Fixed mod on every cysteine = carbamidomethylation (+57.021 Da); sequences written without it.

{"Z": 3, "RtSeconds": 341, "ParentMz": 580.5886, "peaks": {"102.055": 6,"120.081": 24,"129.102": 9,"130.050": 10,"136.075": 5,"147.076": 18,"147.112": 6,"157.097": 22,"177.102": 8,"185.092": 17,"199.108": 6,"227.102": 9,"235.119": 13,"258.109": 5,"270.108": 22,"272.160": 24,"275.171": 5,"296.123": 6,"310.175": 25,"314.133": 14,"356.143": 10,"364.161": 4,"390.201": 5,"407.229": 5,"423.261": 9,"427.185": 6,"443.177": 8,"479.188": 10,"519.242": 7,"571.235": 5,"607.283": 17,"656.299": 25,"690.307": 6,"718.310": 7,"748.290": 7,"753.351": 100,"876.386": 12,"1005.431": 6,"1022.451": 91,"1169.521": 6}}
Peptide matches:
#1 SPEEAGFPGDPHEDKQ	very high
Molecular formula: C74H106N20O29 | Mass error: +0.3 ppm | Explained intensity: 82% | Cleavages seen: 11 of 15 | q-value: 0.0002 | Precursor neutral mass: 1738.744 Da | Residues whose order the peaks leave open: S1-P2, A5-G6, P8-D10
Fragment annotation: 147.076: y1 | 275.171: y2 | 390.201: y3 | 519.242: y4 | 656.299: y5 | 753.351: y6 | 1022.451: y9 | 1169.521: y10 | 185.092: b2 | 314.133: b3 | 443.177: b4 | 571.235: b6 | 718.310: b7 | 130.050: y1-NH3 | 1005.431: y9-NH3 | 296.123: b3-H2O | 157.097: a2 | 690.307: a7 | 199.108: internal-PE-CO | 227.102: internal-PE | 235.119: internal-PH | 258.109: internal-EAG | 270.108: internal-PGD | 356.143: internal-PEE | 364.161: internal-PHE | 427.185: internal-PEEA | 479.188: internal-DPHE | 607.283: internal-PHEDK | 102.055: E immonium | 120.081: F immonium

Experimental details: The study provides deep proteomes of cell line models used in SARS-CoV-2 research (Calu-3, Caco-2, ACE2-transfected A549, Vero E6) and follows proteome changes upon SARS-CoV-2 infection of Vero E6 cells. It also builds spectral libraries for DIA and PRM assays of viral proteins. Enzyme: trypsin. Recorded on Orbitrap Fusion Lumos.